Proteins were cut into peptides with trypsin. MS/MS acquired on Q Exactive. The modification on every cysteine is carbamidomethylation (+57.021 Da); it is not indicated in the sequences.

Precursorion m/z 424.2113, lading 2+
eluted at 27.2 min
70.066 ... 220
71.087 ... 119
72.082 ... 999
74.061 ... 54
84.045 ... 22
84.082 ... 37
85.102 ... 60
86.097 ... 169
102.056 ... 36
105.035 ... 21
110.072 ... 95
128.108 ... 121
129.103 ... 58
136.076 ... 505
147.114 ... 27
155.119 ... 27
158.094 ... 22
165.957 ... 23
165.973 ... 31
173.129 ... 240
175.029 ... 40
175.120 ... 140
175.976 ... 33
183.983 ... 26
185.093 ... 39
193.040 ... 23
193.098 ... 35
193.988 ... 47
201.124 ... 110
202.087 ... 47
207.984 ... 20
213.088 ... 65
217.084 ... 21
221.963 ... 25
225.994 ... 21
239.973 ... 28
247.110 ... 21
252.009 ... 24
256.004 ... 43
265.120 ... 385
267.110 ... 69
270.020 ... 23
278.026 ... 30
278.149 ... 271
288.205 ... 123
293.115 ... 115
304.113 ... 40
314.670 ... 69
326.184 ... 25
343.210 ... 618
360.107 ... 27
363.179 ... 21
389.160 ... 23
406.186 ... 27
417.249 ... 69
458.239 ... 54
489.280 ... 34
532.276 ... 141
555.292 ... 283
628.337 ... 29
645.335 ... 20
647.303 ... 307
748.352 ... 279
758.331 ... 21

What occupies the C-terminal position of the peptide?
Arginine, symbol R.

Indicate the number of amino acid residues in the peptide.
Length: 7 residues.

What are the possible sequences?
VTDDEIR (very high)

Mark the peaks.
imm. V	72.082
y5	647.303
y6	748.352
a2	173.129
imm. L/I	86.097
y4	532.276
y1	175.120
y2	288.205
b2	201.124
y3	417.249
imm. T	74.061
imm. E	102.056
int. DDE	360.107
imm. E-H2O	84.045
y1-NH3	158.094

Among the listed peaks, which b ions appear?
b2.

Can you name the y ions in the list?
y1, y2, y3, y4, y5 and y6.